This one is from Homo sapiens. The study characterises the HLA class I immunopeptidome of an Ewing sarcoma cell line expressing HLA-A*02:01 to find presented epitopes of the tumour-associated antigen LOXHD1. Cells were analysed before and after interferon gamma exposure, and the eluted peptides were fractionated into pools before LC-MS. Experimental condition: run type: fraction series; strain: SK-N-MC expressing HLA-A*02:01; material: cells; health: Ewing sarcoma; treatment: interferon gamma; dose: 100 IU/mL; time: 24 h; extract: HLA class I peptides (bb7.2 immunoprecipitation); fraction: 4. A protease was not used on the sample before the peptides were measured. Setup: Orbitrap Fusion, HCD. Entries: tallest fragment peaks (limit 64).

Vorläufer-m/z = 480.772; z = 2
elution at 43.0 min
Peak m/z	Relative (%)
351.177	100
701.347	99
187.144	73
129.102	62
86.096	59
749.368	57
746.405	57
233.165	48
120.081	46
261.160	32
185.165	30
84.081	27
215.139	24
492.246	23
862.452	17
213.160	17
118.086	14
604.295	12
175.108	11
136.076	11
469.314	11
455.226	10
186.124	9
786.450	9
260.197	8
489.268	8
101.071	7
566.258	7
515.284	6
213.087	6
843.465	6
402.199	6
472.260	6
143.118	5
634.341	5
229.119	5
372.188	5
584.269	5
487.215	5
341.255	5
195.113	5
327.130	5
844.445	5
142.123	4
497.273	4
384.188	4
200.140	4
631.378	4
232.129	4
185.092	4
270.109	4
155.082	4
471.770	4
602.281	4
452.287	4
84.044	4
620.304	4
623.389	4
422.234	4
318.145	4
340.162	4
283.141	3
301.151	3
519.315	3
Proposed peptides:
- TIDGKTINV (secure, 98%)
Calculated mass: 959.5288 Da | Explained intensity: 29% | From protein: RNA-binding protein 10 (RBM10, P98175) | Organism: Homo sapiens | Observed mass: 959.529 Da
Identified fragments: y1 +V = 118.086, y2 +N = 232.129, y6 = 631.378, y7 +D = 746.405, b2 +TI = 215.139, b5 +DGK = 515.284, b8 +TIN = 843.465, b8 2+ = 422.234, b5-H2O = 497.273, a2 = 187.144, precursor-H2O 2+ = 471.770, precursor-NH3 2+ = 472.260, DGK internal = 301.151, DGKT internal = 402.199, Imm-K-NH3 = 84.081, Imm-L/I = 86.096
Probable co-eluting peptide: VLDDSTAKL (2+), giving b2 = 213.160, y2 = 260.197, y5 = 519.315, y6 = 634.341, y7 = 749.368, y8 = 862.452